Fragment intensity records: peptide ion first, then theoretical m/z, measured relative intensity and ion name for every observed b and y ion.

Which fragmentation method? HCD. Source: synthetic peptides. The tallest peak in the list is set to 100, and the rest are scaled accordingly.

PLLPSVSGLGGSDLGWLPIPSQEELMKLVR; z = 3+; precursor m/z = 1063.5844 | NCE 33
175.1190 [10%] y1
211.1441 [100%] b2
274.1874 [4%] y2
324.2282 [39%] b3
387.2714 [6%] y3
421.2809 [2%] b4
508.3130 [4%] b5
509.2917 [1%] y8 2+
515.3664 [5%] y4
573.3210 [3%] y9 2+
607.3813 [11%] b6
616.8370 [5%] y10 2+
646.4069 [5%] y5
665.3634 [92%] y11 2+
694.4134 [4%] b7
721.9054 [3%] y12 2+
751.4349 [3%] b8
770.4318 [20%] y13 2+
826.9738 [7%] y14 2+
864.5189 [7%] b9
888.5335 [5%] y7
921.5404 [2%] b10
1017.5761 [6%] y8
1062.5797 [1%] y18 2+
1065.5939 [3%] b12
1134.6064 [2%] y20 2+
1145.6348 [4%] y9
1163.1172 [2%] y21 2+
1180.6208 [9%] b13
1232.6667 [5%] y10
1248.1699 [2%] y23 2+
1291.6860 [5%] y24 2+
1293.7048 [3%] b14
1329.7195 [66%] y11
1350.7263 [17%] b15
1442.8036 [5%] y12
1489.8046 [2%] y28 2+
1536.8057 [7%] b16
1539.8563 [58%] y13
1649.8898 [4%] b17
1652.9404 [6%] y14

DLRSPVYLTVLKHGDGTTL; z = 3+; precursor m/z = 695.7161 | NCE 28
132.1019 [32%] y1
229.1183 [9%] b2
233.1496 [88%] y2
285.1557 [8%] b5 2+
334.6899 [5%] b6 2+
385.2194 [6%] b3
414.7141 [4%] y8 2+
416.2216 [37%] b7 2+
471.2562 [16%] y9 2+
472.2514 [7%] b4
472.7636 [32%] b8 2+
520.7904 [14%] y10 2+
523.2875 [47%] b9 2+
563.2672 [7%] y6
571.3142 [20%] y11 2+
572.8217 [9%] b10 2+
627.8563 [12%] y12 2+
629.3637 [5%] b11 2+
668.3726 [91%] b6
700.3260 [33%] y7
790.4514 [17%] b14 2+
807.4485 [4%] y15 2+
828.4210 [39%] y8
831.4359 [100%] b7
847.9648 [28%] b15 2+
876.4756 [25%] b16 2+
926.9995 [59%] b17 2+
941.5051 [51%] y9
944.5200 [32%] b8
977.5233 [19%] b18 2+
1040.5735 [21%] y10
1045.5676 [22%] b9
1141.6212 [26%] y11
1144.6361 [14%] b10
1257.7201 [8%] b11